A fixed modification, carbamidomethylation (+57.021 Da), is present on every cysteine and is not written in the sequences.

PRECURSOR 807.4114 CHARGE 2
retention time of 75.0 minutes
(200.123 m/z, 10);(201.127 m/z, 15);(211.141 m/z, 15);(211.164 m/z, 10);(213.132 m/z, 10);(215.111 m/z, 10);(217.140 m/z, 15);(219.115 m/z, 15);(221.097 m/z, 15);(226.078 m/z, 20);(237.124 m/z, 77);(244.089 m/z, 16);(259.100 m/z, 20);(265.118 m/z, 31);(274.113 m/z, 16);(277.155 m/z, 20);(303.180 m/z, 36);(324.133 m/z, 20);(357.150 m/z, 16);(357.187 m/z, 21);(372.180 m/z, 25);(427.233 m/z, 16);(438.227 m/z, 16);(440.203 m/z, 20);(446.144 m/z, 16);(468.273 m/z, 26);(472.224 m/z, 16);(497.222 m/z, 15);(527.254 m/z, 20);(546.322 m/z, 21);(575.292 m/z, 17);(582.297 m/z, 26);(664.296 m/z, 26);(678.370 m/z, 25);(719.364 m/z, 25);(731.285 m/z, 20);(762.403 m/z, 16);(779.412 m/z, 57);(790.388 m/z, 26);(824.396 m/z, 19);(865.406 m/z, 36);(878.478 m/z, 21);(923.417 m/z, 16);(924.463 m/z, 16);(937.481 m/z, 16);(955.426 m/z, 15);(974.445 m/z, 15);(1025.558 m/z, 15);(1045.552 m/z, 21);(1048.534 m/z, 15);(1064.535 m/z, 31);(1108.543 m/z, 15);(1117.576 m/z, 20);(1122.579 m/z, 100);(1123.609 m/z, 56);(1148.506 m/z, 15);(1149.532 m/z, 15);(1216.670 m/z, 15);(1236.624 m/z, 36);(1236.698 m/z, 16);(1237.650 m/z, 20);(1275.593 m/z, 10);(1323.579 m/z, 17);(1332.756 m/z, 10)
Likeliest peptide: TYINPFVTFLDQR, probable
Modifications: none; Elemental formula: C76H112N18O21; Monoisotopic mass: 1612.8249 Da; Explained intensity: 28%; Order taken from the database: T1-Y2, F9-D11, Q12-R13
What each peak is: 237.124 a2; 265.118 b2; 303.180 y2; 678.370 y5; 779.412 y6; 878.478 y7; 1025.558 y8; 1122.579 y9; 1236.624 y10

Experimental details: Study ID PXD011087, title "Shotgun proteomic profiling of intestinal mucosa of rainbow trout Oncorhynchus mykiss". Taxon: Oncorhynchus mykiss. The digest was prepared with trypsin. The experiment used TripleTOF 5600 as its mass spectrometer.